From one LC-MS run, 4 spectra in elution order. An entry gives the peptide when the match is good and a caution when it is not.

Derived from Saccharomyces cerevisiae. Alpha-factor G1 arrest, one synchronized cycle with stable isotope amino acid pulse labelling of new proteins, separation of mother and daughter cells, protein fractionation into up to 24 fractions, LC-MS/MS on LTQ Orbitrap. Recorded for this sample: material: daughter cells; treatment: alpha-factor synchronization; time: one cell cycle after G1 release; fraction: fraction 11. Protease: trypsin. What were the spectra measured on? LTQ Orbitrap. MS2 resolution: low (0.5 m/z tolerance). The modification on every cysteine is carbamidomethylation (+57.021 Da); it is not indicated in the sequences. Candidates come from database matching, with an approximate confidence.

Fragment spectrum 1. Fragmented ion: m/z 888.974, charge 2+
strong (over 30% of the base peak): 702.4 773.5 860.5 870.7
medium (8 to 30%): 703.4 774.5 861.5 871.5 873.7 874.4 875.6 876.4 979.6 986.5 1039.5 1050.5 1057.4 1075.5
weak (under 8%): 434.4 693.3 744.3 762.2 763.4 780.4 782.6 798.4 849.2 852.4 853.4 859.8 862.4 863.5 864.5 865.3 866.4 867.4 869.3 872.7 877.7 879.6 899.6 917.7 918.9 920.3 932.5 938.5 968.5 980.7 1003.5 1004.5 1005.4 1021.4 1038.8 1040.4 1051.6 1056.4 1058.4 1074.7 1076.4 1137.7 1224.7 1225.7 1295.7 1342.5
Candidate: no reliable match

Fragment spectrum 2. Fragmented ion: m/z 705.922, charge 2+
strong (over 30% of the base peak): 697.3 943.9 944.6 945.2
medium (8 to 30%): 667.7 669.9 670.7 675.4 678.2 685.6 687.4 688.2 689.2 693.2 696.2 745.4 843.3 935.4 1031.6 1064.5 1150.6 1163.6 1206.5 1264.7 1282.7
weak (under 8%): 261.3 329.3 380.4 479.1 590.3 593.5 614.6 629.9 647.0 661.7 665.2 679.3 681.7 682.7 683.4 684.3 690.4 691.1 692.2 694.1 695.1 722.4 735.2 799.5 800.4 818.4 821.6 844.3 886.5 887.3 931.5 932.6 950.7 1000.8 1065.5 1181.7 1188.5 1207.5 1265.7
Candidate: K(+6.02)LVNEVENVLNK(+6.02)
Confidence: very high, 99%
Interpreted peaks: 380.4 -> y3, 479.1 -> y4, 593.5 -> y5, 722.4 -> y6, 821.6 -> y7, 950.7 -> y8, 1064.5 -> y9, 1163.6 -> y10, 590.3 -> b5, 818.4 -> b7, 1031.6 -> b9, 329.3 -> b3-H2O, 800.4 -> b7-H2O, 697.3 -> prec-H2O++, 1065.5 -> y9 M+1

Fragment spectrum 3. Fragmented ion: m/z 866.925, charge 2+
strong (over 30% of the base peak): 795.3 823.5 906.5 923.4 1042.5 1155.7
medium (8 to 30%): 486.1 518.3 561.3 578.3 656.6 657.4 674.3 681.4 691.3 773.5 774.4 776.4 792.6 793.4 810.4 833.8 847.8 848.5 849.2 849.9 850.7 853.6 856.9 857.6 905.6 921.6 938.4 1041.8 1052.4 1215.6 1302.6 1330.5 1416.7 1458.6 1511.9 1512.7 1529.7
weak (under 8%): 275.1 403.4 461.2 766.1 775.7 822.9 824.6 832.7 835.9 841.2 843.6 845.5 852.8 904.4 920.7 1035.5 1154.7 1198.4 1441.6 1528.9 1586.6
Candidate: GQMNFILQNYDQAGK(+6.02)
Confidence: moderate, 70%
Could also be: none of these - very low, 30%
Interpreted peaks: 1042.5 -> y9, 1155.7 -> y10, 1302.6 -> y11, 1416.7 -> y12, 774.4 -> y13++, 578.3 -> b5, 691.3 -> b6, 561.3 -> b5-NH3, 674.3 -> b6-NH3

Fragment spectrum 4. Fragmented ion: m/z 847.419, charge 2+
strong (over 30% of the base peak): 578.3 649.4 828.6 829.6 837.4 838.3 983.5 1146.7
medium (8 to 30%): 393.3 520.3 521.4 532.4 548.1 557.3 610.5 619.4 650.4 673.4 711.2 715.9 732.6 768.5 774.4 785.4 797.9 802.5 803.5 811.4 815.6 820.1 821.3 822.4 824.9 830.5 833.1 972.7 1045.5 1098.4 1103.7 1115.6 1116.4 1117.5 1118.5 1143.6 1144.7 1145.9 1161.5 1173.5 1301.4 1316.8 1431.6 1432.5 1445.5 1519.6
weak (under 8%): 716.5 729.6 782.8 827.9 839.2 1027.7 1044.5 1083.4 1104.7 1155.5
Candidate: VYDGIYQSLAGQMSR(+6.02)
Confidence: very high, 99%
Interpreted peaks: 768.5 -> y7, 983.5 -> y9, 1146.7 -> y10, 1316.8 -> y12, 1431.6 -> y13, 716.5 -> y13++, 797.9 -> y14++, 548.1 -> b5, 711.2 -> b6, 822.4 -> b7-NH3, 520.3 -> a5, 838.3 -> prec-H2O++